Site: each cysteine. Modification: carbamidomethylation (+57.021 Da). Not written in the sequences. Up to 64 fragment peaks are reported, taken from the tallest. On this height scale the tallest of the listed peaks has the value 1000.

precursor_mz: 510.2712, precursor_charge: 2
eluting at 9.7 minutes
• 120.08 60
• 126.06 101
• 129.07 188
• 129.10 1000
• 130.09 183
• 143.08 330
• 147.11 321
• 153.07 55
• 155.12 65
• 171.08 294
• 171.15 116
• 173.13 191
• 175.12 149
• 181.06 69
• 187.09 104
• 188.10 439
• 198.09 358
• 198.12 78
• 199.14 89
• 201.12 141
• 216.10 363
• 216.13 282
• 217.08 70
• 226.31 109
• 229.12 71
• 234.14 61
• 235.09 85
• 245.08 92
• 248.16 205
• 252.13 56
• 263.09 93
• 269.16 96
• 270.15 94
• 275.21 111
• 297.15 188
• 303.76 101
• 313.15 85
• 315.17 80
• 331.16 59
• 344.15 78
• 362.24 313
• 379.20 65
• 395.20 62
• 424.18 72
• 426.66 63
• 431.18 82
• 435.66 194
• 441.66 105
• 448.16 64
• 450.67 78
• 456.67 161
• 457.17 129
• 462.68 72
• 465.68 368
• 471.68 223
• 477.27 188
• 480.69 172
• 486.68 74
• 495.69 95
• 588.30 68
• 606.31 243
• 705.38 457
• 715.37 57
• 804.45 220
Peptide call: NTVVEDSKK
Conf.: near certain, 99%
Monoisotopic mass: 1018.5295 Da | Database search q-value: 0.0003 | Source protein: Isoform C of 14-3-3 protein zeta (14-3-3zeta, P29310-3) | Species: Drosophila melanogaster | Observed mass: 1018.528 Da | Residues the ladder does not order: N1-T2
Peak identities:
• 120.08 60 ?
• 126.06 101 ?
• 129.07 188 ?
• 129.10 1000 y1-H2O
• 130.09 183 y1-NH3
• 143.08 330 ?
• 147.11 321 y1
• 153.07 55 ?
• 155.12 65 ?
• 171.08 294 ?
• 171.15 116 ?
• 173.13 191 ?
• 175.12 149 ?
• 181.06 69 ?
• 187.09 104 ?
• 188.10 439 a2
• 198.09 358 b2-H2O
• 198.12 78 ?
• 199.14 89 ?
• 201.12 141 ?
• 216.10 363 b2
• 216.13 282 ?
• 217.08 70 ?
• 226.31 109 ?
• 229.12 71 ?
• 234.14 61 ?
• 235.09 85 ?
• 245.08 92 ?
• 248.16 205 ?
• 252.13 56 ?
• 263.09 93 ?
• 269.16 96 ?
• 270.15 94 ?
• 275.21 111 y2
• 297.15 188 b3-H2O
• 303.76 101 ?
• 313.15 85 int. DSK-H2O
• 315.17 80 b3
• 331.16 59 int. DSK
• 344.15 78 int. VED
• 362.24 313 y3
• 379.20 65 ?
• 395.20 62 ?
• 424.18 72 ?
• 426.66 63 ?
• 431.18 82 int. VEDS
• 435.66 194 ?
• 441.66 105 ?
• 448.16 64 ?
• 450.67 78 ?
• 456.67 161 ?
• 457.17 129 ?
• 462.68 72 ?
• 465.68 368 ?
• 471.68 223 ?
• 477.27 188 y4
• 480.69 172 ?
• 486.68 74 ?
• 495.69 95 ?
• 588.30 68 y5-H2O
• 606.31 243 y5
• 705.38 457 y6
• 715.37 57 ?
• 804.45 220 y7

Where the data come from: The sample analysed here came from Drosophila melanogaster. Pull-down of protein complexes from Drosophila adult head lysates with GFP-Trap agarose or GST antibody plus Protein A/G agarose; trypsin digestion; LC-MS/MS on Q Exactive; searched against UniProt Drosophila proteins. Recorded for this sample: extract: affinity pull-down. Digestion of the proteins employed trypsin. Instrument: Q Exactive; fragmentation: HCD.